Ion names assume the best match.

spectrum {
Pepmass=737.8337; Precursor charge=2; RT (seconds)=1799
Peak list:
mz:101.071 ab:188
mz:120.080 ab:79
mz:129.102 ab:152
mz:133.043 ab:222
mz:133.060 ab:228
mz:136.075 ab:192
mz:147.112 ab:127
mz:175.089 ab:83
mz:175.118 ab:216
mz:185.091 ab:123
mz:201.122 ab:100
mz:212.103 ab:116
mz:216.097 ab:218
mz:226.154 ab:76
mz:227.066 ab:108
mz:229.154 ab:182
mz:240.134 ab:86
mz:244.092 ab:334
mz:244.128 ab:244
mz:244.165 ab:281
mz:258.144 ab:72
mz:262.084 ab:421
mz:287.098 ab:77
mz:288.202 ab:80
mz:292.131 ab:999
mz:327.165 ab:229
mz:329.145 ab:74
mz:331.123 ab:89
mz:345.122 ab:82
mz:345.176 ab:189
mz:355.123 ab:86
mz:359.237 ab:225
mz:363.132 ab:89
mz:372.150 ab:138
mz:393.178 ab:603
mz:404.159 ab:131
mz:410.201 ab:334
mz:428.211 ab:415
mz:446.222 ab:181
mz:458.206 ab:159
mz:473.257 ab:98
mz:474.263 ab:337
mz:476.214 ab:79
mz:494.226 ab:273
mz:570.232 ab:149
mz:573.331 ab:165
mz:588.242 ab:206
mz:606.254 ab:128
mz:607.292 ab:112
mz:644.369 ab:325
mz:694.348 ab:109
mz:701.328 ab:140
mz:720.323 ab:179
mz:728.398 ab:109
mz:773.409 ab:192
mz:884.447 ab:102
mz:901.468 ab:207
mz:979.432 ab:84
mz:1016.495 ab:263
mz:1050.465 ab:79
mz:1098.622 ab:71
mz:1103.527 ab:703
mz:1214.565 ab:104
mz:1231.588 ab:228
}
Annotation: 101.071 [Q immonium], 175.118 [y1], 216.097 [a2], 227.066 [b2-NH3], 244.092 [b2], 288.202 [y2], 329.145 [int. QEA], 331.123 [int. QSD], 355.123 [b3-NH3], 359.237 [y3], 372.150 [b3], 428.211 [int. QEAV], 474.263 [y4], 573.331 [y5], 607.292 [y11-H2O++], 644.369 [y6], 773.409 [y7], 884.447 [y8-NH3], 901.468 [y8], 1016.495 [y9], 1103.527 [y10], 1214.565 [y11-NH3], 1231.588 [y11]
Interpretation: DQQSDQEAVDAIR
Chance of being right: 90%
PTMs: none | Formula: C58H95N19O26 | Calculated monoisotopic mass: 1473.6696 Da | Mass error: -11.3 ppm | Intensity explained: 39% | Backbone bonds with an ion: 11 of 12 | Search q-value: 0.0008 | Neutral mass: 1473.653 Da

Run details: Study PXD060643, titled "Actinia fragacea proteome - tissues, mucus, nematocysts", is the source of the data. Species sampled: Actinia fragacea. Experimental condition: extract: SDT buffer protein extract, trypsin digest. The peptides result from digestion with trypsin. Data were collected with HCD fragmentation on Q Exactive HF.